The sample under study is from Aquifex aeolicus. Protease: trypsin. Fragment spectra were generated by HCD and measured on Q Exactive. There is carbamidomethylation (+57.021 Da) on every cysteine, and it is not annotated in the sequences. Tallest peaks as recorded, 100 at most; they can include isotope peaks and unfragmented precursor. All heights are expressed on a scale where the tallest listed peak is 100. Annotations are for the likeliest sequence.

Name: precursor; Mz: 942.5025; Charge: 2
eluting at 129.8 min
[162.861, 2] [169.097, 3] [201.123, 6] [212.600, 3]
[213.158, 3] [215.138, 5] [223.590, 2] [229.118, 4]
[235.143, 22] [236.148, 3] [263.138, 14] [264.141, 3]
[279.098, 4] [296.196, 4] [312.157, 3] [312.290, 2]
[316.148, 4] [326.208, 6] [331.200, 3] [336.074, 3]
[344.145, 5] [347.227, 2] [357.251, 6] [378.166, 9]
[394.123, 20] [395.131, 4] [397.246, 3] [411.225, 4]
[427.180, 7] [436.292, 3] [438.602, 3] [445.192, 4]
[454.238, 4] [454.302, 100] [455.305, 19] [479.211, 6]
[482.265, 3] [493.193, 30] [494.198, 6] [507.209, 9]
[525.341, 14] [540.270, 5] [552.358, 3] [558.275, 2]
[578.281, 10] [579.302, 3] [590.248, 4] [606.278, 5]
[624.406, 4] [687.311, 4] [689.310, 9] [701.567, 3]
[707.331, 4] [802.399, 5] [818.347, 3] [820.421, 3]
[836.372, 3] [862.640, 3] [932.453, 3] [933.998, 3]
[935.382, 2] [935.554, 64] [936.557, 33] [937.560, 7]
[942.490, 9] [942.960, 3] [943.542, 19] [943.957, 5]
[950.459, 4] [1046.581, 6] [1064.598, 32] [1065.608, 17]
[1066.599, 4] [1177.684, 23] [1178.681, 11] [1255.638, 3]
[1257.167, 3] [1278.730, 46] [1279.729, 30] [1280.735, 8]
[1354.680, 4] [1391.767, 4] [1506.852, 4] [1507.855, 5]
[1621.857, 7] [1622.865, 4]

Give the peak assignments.
357.251: y3; 454.302: y4; 525.341: y5; 624.406: y6; 935.554: y9; 1064.598: y10; 1177.684: y11; 1278.730: y12; 1506.852: y14; 1621.857: y15; 263.138: b2; 378.166: b3; 493.193: b4; 606.278: b5; 707.331: b6; 820.421: b7; 436.292: y4-H2O; 1046.581: y10-H2O; 689.310: b6-H2O; 802.399: b7-H2O; 235.143: a2; 578.281: a5; 933.998: precursor-NH3++; 169.097: internal AP; 201.123: internal DI-CO; 215.138: internal IT; 229.118: internal DI; 279.098: internal YD; 312.157: internal PVD; 344.145: internal DDI; 394.123: internal YDD; 411.225: internal PVDV; 445.192: internal DDIT; 482.265: internal PVDVA; 507.209: internal YDDI; 236.148: a2 isotope; 264.141: b2 isotope; 455.305: y4 isotope; 494.198: b4 isotope; 936.557: y9 isotope; 937.560: y9 2nd isotope; 1065.608: y10 isotope; 1178.681: y11 isotope; 1279.729: y12 isotope; 1280.735: y12 2nd isotope; 1507.855: y14 isotope; 1622.865: y15 isotope

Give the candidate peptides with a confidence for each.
{"VYDDITLEPVDVAPPIK": "99%"}

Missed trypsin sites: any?
No, none.

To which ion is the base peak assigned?
The peak at m/z 454.302 belongs to y4, i.e. the last 4 residues (PPIK), charge 1+.

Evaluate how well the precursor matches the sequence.
The m/z calculates to 942.5037, so the error is -1.2 ppm.

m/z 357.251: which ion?
Identity of m/z 357.251: y3 - the last 3 residues (PIK), charge 1+.